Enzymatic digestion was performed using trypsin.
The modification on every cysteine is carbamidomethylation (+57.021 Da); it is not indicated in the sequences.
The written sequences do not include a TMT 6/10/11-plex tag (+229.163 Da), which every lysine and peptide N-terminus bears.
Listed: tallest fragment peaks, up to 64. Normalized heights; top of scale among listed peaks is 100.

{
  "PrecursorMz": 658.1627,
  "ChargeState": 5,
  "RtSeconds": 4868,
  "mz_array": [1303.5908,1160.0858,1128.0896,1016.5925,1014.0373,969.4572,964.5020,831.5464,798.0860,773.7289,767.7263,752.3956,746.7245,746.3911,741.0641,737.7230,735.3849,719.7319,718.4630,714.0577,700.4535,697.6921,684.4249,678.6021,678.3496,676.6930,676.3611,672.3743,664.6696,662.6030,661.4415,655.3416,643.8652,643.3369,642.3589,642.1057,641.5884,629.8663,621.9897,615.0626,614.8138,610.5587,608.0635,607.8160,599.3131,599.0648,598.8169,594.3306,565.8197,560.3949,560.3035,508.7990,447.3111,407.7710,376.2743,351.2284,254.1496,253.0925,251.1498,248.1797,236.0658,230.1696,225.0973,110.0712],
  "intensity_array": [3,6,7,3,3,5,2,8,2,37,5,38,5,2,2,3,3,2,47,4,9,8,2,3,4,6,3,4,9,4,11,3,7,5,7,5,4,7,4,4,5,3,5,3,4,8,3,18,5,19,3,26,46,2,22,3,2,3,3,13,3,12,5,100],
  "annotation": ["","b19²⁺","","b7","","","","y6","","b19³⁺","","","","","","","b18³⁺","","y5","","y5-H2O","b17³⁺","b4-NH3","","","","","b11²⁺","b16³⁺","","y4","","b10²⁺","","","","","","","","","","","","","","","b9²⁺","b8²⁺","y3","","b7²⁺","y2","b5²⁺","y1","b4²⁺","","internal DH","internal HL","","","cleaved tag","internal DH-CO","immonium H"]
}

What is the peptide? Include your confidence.
1) RTLTISDNGVGM(ox)TRDEVIDHLGTIAK [99%]

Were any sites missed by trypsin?
missed=2; after R1 and R14.

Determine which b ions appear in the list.
b4, b5, b7, b8, b9, b10, b11, b16, b17, b18 and b19.